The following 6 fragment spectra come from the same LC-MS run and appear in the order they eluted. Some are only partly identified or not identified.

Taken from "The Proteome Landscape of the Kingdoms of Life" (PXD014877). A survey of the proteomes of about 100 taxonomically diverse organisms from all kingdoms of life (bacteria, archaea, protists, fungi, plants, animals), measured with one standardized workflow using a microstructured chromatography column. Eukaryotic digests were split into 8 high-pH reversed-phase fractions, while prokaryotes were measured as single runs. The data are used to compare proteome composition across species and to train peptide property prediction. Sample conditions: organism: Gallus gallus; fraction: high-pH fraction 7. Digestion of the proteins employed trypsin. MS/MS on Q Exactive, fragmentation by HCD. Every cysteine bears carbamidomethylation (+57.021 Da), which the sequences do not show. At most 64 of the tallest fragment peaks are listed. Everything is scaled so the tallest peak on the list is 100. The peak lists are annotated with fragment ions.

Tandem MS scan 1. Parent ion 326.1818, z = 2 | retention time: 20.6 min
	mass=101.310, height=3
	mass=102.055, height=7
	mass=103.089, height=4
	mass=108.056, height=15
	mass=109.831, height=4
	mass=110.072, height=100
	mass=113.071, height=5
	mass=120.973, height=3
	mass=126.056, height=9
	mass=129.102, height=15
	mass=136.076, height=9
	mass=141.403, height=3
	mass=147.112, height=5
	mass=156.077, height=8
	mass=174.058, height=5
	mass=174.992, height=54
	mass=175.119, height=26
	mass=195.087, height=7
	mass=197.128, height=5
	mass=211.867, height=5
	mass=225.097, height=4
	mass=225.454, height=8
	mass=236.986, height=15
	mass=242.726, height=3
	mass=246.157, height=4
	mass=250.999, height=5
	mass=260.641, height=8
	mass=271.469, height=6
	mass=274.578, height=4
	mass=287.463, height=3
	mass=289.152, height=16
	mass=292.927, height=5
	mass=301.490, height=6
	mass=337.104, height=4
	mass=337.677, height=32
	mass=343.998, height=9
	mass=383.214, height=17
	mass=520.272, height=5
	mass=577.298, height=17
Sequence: none found

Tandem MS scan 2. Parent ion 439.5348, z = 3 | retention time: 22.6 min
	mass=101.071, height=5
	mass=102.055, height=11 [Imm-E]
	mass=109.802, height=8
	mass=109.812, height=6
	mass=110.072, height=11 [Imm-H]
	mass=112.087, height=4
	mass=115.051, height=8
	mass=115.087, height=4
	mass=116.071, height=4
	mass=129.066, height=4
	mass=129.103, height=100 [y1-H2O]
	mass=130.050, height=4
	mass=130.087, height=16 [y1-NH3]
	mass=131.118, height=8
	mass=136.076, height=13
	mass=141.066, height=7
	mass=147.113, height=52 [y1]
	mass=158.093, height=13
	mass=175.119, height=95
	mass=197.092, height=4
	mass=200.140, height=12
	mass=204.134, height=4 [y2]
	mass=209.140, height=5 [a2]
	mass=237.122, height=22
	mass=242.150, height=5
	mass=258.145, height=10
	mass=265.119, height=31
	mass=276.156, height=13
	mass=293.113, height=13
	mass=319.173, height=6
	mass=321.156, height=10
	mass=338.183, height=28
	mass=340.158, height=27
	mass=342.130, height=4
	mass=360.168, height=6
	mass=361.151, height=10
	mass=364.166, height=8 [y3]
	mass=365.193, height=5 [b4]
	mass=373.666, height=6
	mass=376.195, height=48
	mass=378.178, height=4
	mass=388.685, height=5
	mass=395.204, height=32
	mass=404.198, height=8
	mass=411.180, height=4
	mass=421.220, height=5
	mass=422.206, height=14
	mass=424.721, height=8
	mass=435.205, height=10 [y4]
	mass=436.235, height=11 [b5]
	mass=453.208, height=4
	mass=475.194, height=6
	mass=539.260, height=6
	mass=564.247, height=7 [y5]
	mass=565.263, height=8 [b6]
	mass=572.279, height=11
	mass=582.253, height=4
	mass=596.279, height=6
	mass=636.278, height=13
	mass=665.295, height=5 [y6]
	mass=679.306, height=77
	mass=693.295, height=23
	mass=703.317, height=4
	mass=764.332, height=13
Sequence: HVAGAESTEACGK
P(correct): 0.99
Also possible: nothing close

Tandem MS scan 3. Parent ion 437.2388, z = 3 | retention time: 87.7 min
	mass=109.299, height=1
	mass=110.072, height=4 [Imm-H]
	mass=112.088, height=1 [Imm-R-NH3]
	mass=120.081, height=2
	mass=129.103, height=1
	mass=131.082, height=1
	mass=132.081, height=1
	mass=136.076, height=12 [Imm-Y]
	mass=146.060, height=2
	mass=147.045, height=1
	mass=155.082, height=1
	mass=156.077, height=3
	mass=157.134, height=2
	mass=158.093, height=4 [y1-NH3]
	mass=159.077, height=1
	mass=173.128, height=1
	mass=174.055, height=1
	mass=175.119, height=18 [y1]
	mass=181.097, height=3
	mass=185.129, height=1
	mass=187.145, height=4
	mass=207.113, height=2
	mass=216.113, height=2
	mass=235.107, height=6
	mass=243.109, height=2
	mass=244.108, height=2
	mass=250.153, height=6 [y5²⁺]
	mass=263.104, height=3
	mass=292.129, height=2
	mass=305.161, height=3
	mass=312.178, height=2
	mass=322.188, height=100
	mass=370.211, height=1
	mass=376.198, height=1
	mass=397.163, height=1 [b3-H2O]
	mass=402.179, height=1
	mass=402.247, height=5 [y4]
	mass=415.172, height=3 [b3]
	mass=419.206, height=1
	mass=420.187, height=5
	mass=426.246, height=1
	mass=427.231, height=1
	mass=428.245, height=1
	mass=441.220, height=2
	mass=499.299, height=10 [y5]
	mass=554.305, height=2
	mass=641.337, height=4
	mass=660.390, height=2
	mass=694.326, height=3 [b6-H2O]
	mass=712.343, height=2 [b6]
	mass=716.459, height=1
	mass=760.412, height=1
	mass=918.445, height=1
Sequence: NYHPVTVPGLGR
P(correct): 0.80
Also possible: anything else [0.20]

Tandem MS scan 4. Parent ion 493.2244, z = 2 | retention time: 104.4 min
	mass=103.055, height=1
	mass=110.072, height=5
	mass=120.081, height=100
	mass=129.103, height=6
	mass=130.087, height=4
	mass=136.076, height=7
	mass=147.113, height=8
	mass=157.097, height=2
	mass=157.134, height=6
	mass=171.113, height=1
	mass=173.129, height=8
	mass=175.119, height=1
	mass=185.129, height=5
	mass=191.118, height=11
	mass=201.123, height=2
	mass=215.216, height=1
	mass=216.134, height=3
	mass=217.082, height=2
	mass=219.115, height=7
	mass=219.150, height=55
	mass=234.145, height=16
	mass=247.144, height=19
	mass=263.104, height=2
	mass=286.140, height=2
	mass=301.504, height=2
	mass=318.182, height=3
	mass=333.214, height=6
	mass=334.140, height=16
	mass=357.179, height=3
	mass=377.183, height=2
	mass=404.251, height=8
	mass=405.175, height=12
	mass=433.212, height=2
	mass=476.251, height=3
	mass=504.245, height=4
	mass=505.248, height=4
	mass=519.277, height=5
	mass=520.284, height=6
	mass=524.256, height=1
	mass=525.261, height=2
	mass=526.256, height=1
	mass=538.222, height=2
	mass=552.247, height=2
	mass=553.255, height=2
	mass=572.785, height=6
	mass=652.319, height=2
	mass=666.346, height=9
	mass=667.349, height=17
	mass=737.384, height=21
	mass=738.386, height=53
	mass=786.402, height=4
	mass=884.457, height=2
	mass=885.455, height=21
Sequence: no reliable match

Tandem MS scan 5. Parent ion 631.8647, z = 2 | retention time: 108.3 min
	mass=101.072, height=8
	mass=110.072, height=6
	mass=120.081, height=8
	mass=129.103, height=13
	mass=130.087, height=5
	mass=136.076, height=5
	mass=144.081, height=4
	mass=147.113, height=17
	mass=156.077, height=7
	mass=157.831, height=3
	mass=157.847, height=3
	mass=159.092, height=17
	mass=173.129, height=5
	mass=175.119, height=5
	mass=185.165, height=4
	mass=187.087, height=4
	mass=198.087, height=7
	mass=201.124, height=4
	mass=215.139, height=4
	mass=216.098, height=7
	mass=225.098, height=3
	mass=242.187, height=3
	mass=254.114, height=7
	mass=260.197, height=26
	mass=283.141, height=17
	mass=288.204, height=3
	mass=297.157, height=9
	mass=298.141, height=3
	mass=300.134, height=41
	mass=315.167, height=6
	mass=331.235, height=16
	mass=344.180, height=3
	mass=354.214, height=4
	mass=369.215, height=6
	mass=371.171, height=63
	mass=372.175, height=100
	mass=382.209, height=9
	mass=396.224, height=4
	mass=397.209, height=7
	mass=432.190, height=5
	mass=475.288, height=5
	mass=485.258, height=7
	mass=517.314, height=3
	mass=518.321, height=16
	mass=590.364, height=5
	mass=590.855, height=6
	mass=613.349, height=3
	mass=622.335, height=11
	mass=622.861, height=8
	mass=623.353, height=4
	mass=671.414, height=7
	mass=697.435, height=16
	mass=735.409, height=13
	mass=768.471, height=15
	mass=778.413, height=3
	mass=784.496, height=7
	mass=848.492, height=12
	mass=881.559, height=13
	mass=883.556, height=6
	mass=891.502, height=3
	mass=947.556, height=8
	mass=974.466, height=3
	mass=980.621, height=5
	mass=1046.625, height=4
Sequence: none found

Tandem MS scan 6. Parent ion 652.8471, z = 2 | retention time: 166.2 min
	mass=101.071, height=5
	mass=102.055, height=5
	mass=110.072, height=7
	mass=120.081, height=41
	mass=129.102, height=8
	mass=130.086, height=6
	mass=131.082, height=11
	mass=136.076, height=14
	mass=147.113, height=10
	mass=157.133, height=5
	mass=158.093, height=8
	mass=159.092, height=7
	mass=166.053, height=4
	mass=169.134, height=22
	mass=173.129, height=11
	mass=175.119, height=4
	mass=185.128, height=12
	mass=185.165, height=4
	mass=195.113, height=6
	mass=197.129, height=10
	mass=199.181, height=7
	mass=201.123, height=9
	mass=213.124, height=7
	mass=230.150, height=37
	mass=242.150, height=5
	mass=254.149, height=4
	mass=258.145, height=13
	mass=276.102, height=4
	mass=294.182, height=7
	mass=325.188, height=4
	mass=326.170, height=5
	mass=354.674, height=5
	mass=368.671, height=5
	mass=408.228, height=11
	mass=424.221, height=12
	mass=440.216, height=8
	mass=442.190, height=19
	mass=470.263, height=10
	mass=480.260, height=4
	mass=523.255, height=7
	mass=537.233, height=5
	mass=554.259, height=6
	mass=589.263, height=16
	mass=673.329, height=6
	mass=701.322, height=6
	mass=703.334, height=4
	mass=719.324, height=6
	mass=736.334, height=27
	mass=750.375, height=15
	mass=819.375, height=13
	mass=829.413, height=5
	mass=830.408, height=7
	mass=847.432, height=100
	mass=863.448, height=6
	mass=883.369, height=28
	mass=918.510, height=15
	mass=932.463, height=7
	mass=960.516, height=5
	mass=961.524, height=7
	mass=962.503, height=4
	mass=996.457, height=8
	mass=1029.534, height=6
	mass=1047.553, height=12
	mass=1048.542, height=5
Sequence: none found
A peptide near this m/z would explain some peaks: LAM[+15.9949]QEFM[+15.9949]ILPVGADNFK/3 at m/z 652.66, with 147.113 -> y1, 185.128 -> b2, 294.182 -> y2, 589.263 -> b5, 736.334 -> b6, 750.375 -> y7, 847.432 -> y8, 883.369 -> b7, 960.516 -> y9, 996.457 -> b8